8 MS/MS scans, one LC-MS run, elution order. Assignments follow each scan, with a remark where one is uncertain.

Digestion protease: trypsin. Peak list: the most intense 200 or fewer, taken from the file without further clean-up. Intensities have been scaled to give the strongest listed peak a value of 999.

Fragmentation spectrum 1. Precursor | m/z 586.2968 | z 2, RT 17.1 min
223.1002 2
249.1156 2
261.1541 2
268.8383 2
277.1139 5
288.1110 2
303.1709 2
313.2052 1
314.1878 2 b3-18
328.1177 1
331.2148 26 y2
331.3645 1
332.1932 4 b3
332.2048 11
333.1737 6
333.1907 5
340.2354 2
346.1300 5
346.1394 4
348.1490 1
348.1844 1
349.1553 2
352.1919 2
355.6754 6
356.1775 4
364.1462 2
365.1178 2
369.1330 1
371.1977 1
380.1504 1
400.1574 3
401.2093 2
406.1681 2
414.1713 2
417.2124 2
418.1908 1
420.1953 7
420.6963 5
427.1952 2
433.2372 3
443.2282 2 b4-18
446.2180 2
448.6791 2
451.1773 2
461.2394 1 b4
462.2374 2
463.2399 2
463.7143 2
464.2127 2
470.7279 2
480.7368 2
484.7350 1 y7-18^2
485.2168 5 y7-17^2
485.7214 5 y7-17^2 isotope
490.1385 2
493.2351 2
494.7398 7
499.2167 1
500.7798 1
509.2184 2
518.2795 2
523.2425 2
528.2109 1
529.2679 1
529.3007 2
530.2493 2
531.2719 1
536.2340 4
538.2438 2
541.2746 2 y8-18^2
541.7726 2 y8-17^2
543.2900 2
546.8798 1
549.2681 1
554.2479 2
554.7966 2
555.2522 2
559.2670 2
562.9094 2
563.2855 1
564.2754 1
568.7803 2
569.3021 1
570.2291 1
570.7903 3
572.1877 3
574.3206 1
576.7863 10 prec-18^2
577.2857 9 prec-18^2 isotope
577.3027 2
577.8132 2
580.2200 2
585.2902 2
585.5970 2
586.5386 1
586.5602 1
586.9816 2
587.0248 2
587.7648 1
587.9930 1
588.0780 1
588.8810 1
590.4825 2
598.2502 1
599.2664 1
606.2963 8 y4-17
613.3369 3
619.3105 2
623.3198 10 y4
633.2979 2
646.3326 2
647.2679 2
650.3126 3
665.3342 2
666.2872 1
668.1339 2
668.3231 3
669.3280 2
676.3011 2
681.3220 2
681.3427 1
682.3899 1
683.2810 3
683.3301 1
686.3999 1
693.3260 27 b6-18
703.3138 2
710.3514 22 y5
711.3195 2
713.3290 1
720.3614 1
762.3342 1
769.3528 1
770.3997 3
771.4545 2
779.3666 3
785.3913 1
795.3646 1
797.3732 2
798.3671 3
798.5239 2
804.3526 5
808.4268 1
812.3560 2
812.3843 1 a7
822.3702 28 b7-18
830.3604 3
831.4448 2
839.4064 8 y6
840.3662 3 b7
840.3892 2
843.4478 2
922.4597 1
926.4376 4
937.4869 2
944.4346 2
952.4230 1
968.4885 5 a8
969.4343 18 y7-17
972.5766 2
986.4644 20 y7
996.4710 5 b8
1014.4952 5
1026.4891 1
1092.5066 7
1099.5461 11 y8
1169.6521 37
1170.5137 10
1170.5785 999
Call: ALFESYERR picked at isotope +1 (confidence 0.90)

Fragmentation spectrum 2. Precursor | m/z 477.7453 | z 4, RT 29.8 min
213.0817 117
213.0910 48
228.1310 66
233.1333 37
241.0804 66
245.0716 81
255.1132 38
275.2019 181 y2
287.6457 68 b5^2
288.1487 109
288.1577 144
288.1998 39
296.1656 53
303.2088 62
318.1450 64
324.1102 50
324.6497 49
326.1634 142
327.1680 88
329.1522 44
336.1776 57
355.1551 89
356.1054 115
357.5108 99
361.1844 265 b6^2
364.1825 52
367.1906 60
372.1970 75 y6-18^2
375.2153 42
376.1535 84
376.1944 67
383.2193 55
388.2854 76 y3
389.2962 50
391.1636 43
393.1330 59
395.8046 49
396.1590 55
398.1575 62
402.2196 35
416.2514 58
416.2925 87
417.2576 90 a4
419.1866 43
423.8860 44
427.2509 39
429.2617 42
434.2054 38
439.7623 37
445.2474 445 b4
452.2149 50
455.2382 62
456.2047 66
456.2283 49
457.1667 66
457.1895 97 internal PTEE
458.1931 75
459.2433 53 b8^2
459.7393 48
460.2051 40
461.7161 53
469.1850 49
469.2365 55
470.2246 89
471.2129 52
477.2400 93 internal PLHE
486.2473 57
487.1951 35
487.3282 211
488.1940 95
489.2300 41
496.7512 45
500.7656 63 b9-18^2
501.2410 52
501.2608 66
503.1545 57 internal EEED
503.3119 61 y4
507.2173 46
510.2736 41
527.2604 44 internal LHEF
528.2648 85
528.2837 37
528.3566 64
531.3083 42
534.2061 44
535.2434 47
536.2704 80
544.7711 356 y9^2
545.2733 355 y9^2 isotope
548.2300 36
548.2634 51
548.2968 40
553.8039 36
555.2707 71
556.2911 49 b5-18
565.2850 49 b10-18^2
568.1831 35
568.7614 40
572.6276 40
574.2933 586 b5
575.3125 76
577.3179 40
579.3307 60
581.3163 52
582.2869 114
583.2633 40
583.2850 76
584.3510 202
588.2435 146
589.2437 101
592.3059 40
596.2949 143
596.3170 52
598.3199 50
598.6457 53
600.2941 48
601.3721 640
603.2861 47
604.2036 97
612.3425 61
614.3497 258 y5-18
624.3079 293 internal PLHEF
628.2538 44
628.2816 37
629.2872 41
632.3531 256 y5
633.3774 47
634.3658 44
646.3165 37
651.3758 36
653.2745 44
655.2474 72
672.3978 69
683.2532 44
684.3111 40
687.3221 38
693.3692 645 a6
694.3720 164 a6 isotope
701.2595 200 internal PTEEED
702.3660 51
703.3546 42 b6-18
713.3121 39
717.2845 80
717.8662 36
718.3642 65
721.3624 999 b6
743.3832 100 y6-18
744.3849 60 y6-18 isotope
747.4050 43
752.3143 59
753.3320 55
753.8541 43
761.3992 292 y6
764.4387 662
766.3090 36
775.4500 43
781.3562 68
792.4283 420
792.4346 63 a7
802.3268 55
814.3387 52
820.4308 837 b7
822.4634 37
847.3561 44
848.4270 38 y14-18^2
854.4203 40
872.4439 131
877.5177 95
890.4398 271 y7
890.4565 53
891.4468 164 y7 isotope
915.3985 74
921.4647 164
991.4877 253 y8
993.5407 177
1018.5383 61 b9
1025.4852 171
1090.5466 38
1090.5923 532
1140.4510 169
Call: PPLHEFVPTEEEDIKK (confidence 0.99)

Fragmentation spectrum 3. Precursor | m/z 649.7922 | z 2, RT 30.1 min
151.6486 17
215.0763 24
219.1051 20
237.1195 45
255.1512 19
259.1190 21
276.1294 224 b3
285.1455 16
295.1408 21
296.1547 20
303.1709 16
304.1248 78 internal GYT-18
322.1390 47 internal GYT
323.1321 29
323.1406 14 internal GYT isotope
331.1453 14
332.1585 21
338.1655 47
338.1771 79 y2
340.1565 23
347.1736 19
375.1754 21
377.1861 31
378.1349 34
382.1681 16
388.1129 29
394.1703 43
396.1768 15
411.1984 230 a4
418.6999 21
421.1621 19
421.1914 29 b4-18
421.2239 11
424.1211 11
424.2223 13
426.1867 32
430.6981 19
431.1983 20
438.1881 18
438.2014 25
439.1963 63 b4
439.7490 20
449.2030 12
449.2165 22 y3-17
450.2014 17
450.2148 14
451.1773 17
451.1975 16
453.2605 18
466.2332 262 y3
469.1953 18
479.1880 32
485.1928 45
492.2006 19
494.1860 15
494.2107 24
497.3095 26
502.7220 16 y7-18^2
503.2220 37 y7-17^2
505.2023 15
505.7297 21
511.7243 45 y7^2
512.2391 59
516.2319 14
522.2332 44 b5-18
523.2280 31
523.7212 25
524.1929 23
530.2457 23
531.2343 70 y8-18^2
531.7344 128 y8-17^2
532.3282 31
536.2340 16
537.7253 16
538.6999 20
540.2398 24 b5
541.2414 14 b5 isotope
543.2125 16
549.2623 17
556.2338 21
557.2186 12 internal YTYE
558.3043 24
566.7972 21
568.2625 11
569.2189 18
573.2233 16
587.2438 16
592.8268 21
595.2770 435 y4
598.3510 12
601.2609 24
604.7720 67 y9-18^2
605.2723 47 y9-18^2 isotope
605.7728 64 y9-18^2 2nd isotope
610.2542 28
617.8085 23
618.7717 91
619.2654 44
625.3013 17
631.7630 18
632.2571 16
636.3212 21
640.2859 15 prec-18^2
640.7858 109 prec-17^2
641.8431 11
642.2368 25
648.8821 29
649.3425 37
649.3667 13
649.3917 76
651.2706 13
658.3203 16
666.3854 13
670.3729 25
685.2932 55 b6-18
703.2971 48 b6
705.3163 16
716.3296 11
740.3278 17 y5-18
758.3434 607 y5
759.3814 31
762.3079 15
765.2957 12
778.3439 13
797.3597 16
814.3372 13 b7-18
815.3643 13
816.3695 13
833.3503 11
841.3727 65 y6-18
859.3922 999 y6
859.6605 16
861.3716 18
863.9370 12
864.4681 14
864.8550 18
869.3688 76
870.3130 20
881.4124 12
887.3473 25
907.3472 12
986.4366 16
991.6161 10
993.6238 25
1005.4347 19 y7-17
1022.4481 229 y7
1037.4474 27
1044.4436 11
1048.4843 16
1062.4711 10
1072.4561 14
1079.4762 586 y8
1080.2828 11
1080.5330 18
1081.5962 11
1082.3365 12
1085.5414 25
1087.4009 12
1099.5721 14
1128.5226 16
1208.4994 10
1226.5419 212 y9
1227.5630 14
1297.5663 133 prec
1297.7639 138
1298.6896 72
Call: AFGYTYEQYR picked at isotope +1 (confidence 0.99)

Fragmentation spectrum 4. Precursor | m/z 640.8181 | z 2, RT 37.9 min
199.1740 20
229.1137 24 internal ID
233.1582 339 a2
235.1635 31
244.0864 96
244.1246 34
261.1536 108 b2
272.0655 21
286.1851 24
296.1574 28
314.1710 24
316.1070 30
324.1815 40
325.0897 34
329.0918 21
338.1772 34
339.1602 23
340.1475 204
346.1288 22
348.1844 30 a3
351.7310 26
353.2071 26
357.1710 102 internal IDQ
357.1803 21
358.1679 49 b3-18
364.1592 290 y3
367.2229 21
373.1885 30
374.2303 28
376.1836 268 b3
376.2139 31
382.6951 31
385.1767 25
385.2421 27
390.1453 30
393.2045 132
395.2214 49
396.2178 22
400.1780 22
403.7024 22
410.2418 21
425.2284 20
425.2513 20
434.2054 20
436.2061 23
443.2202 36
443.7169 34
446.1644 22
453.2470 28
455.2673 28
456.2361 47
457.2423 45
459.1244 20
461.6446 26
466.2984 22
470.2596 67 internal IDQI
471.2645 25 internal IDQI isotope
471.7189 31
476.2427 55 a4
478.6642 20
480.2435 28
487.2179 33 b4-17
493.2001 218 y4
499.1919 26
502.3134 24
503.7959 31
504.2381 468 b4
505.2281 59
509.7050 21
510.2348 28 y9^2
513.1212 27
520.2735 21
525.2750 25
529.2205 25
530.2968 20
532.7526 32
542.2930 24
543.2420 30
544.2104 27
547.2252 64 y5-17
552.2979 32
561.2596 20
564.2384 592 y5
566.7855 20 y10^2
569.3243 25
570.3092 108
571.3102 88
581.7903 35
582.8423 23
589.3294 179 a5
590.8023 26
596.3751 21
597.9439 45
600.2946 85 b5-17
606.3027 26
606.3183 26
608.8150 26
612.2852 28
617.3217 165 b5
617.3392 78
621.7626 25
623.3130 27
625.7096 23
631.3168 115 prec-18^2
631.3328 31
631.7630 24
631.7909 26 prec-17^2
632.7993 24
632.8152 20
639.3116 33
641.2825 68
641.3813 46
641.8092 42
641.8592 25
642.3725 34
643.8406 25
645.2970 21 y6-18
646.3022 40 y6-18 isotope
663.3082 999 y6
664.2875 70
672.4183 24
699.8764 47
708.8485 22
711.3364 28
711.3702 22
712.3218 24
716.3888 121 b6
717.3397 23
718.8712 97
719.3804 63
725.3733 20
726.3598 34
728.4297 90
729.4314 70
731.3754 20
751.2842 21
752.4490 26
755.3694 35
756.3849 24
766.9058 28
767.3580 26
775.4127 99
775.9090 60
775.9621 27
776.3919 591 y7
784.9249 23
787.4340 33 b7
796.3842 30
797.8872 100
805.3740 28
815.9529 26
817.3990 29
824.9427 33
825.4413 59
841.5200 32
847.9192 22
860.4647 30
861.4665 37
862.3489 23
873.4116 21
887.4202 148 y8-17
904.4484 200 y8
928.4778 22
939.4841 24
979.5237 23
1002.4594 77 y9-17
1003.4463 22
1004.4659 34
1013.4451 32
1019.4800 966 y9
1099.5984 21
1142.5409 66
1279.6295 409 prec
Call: FIDQIVAEC[+57.0215]GK picked at isotope +1 (confidence 0.99)

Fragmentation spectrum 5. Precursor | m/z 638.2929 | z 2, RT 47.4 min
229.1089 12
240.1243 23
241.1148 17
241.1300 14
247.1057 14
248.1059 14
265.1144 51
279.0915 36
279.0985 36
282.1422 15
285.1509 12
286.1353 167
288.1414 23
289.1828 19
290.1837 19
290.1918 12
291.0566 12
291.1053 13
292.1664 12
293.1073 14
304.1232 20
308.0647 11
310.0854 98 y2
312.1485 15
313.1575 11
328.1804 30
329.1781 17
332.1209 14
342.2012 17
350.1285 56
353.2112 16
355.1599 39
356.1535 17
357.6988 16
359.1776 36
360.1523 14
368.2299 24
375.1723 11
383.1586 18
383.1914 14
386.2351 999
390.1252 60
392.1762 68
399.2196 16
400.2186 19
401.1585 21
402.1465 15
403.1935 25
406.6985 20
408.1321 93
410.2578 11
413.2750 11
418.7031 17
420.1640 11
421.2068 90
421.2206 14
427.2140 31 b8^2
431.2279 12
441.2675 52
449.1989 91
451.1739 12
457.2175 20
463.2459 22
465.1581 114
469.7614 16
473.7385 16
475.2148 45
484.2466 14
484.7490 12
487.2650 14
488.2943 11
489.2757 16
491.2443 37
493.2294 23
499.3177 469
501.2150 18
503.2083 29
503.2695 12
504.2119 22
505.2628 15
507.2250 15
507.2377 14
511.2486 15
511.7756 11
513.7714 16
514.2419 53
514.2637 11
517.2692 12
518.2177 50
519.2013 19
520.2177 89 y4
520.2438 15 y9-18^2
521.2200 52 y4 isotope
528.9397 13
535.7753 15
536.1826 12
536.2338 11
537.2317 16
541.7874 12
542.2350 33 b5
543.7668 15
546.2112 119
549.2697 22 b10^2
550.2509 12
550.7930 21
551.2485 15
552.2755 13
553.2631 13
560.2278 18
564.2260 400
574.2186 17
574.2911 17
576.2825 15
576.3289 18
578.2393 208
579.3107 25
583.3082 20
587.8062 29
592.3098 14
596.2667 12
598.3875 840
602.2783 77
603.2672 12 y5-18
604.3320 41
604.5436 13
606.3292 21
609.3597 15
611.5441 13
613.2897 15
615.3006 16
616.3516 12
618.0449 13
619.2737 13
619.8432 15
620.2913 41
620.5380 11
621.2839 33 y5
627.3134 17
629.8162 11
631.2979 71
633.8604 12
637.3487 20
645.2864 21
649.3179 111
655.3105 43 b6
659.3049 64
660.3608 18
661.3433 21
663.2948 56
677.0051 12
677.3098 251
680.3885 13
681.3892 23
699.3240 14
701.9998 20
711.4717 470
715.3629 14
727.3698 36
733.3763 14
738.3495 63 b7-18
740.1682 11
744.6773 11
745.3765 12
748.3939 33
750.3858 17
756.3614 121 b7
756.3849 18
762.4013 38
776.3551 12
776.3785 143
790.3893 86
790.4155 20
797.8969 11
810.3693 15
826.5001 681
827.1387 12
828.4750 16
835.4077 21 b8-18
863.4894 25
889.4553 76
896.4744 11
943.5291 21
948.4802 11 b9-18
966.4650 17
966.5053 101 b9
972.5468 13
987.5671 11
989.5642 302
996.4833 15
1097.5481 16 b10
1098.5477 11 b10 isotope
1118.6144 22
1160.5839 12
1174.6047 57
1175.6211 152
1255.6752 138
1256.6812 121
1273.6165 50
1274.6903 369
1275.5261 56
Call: AFEHGITPIMC[+57.0215] (confidence 0.60) or something else (confidence 0.40)

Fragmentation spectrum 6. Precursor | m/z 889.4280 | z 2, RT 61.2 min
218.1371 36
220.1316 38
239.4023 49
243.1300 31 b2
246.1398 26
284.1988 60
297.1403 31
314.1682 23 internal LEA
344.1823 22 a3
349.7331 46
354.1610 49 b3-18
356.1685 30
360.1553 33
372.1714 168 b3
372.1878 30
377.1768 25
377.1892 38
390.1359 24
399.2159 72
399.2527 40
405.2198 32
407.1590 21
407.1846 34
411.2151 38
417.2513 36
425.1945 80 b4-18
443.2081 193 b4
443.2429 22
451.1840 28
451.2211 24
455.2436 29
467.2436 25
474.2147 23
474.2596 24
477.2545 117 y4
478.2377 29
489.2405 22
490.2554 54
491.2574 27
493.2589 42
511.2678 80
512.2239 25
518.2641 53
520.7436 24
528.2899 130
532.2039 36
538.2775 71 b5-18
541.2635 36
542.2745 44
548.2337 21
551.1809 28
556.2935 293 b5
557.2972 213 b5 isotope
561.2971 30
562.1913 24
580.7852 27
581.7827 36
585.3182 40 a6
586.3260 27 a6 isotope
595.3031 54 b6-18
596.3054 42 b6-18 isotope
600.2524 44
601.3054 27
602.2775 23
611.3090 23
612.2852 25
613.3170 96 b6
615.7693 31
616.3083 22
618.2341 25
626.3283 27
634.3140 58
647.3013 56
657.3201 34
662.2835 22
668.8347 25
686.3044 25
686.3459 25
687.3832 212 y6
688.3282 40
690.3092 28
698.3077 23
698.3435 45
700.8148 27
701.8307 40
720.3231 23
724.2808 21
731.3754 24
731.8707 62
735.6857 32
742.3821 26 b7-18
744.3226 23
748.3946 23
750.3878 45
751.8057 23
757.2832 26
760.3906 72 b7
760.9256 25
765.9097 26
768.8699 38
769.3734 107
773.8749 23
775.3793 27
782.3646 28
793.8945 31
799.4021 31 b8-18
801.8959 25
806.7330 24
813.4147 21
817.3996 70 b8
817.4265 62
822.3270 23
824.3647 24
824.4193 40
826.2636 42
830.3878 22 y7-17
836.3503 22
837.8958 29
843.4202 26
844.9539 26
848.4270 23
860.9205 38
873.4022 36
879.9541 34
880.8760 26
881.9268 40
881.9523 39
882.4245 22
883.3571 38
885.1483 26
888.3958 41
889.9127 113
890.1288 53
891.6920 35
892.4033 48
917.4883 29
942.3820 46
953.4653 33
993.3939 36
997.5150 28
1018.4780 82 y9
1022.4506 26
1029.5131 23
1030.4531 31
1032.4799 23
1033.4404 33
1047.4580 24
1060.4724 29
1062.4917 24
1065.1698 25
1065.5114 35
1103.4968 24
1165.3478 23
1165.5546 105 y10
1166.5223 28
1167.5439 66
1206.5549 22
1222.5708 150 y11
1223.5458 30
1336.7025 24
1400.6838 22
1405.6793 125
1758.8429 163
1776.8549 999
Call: Q[+0.9840]LEALGFGNC[+57.0215]PIC[+57.0215]VAK (confidence 0.99)

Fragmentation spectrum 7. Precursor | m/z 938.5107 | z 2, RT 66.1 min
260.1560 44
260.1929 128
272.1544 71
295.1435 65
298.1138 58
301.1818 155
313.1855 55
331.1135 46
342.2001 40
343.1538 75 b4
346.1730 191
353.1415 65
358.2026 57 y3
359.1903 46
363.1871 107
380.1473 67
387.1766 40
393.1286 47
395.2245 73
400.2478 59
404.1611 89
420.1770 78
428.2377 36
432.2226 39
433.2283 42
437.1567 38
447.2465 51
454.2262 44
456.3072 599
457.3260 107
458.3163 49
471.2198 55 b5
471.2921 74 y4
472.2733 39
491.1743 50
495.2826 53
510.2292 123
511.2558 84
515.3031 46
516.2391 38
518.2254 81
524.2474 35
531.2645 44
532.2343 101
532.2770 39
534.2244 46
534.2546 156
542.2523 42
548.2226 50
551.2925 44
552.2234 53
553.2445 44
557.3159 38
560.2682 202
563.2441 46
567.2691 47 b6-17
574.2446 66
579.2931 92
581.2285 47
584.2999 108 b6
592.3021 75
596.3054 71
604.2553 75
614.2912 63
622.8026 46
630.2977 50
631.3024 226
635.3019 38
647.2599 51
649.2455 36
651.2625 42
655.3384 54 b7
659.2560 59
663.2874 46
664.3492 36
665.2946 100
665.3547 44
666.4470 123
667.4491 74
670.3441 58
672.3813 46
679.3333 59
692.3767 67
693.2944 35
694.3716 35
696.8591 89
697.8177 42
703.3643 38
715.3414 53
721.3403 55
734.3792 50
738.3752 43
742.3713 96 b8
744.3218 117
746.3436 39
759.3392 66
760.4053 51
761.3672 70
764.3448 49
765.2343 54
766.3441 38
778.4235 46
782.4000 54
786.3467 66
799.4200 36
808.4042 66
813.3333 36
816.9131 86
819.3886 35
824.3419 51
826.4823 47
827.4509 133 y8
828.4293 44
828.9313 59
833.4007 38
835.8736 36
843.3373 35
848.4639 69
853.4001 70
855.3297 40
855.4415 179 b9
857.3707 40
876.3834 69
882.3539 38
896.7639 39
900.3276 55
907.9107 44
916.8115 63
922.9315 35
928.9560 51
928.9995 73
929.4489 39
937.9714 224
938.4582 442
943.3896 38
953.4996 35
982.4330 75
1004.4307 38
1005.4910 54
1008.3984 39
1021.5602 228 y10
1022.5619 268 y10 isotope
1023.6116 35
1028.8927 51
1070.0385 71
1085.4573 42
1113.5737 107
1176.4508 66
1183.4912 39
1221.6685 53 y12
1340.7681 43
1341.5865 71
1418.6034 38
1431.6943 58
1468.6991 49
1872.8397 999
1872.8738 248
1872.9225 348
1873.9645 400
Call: GDAVQLASLPPAGDILPNK (confidence 0.80) or something else (confidence 0.20)

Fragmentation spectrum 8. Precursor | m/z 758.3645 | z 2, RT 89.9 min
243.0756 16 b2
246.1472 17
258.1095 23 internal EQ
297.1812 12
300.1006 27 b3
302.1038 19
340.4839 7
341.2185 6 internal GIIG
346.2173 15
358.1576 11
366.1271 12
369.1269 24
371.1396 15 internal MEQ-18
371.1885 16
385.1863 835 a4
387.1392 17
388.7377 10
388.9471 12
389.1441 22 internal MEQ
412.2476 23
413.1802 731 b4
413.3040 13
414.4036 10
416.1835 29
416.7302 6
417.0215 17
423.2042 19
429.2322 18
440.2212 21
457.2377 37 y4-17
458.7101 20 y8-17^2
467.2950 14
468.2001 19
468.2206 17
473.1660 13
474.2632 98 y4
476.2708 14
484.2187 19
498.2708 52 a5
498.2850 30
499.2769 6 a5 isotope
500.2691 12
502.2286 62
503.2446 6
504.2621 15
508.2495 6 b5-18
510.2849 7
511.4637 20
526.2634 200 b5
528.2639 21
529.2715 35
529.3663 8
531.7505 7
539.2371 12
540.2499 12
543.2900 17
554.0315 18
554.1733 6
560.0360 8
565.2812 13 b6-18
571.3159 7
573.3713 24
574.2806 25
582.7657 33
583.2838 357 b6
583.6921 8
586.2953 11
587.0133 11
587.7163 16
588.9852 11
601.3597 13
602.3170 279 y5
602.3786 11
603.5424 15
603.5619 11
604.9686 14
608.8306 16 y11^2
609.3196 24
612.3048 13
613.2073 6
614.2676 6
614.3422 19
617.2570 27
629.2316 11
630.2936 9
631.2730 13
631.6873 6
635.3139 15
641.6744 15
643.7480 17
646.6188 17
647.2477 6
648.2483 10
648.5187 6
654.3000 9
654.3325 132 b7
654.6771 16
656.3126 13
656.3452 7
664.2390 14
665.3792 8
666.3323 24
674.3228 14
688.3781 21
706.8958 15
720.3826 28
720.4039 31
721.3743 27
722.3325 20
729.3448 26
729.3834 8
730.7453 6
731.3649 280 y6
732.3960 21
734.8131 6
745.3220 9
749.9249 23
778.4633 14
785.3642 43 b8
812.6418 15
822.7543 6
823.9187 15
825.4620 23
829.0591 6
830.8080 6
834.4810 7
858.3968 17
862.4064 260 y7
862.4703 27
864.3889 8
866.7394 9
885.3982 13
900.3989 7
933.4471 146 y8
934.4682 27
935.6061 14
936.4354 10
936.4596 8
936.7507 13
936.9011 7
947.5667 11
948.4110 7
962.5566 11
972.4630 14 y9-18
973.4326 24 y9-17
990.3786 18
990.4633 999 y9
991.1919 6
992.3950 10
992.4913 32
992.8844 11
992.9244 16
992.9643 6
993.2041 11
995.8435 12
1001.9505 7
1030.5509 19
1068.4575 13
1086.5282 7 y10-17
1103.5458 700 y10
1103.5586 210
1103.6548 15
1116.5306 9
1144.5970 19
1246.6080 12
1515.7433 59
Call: C[+39.9949]VGIIGAMEQEVAR (confidence 0.70) or something else (confidence 0.30)